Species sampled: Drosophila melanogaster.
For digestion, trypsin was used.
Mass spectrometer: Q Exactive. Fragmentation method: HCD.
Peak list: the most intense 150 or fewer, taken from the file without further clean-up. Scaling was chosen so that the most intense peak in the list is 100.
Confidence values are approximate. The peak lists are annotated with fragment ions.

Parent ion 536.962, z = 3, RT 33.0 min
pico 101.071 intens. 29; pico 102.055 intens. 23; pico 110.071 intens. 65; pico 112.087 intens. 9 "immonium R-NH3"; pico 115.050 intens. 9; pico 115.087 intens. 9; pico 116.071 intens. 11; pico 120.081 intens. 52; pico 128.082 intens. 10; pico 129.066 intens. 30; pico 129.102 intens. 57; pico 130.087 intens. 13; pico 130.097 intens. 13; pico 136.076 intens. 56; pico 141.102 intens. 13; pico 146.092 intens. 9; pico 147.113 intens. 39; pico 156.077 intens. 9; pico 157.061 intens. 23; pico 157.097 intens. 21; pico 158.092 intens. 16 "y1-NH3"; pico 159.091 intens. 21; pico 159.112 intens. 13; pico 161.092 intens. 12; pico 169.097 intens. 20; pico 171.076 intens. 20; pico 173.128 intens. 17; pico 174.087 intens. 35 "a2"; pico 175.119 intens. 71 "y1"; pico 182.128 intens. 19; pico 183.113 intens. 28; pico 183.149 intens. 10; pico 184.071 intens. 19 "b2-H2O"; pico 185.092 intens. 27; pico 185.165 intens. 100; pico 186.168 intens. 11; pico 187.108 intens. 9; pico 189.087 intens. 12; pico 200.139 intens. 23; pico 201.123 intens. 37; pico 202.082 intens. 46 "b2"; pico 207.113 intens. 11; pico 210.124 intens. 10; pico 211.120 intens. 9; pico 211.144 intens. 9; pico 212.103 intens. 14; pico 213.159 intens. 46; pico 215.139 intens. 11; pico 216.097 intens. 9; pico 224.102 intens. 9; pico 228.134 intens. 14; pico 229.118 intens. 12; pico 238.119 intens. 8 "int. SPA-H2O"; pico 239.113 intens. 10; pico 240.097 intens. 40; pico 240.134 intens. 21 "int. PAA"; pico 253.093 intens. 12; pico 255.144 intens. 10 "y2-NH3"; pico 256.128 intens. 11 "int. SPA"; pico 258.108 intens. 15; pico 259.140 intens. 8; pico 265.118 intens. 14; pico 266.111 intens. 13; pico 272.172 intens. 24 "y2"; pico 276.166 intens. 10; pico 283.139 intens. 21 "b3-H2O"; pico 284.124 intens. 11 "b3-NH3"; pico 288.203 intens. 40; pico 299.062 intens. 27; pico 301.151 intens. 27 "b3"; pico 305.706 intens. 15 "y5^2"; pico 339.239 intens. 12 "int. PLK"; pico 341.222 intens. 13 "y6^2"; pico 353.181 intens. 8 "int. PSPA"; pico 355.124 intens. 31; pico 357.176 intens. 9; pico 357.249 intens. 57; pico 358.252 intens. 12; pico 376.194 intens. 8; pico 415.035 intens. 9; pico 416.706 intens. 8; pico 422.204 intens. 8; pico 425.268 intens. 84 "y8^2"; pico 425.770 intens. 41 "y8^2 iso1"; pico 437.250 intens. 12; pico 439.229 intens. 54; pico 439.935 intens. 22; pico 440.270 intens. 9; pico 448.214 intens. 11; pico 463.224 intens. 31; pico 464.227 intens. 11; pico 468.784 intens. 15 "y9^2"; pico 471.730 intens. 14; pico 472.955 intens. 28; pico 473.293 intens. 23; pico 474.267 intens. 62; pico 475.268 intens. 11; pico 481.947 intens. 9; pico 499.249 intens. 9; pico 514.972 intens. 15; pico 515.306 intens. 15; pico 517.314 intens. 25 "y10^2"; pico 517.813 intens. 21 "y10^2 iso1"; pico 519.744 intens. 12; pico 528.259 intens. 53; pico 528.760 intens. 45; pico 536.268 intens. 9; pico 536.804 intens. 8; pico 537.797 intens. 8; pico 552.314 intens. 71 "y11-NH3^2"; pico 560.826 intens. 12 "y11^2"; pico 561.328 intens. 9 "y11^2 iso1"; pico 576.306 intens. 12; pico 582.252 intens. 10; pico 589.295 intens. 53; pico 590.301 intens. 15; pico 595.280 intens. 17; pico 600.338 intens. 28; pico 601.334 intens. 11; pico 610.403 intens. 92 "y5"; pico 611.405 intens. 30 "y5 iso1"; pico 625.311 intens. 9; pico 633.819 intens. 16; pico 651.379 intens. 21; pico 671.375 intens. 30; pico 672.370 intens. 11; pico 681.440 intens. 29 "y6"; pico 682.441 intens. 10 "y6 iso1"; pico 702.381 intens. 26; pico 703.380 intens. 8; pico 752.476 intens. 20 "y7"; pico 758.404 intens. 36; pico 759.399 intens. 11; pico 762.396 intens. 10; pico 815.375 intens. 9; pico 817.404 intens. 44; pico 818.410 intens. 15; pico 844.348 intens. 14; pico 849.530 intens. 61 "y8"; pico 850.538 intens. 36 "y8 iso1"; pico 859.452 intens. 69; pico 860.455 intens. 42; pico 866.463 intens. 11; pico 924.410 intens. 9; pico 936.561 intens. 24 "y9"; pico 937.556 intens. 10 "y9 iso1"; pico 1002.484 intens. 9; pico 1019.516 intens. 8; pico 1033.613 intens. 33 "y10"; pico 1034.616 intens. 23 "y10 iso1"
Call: NSVTSSPSPAAPLKPR [high]
Molecular formula: C69H117N21O23
Theoretical neutral mass: 1607.8631 Da
Bonds covered: 11 of 15
Protein match: RecQ-like DNA helicase Blm (Blm, Q9VGI8)
Location: 321-336
Organism: Drosophila melanogaster
Order not fixed by the main ion series: N1-S2, T4-S5, P12-K14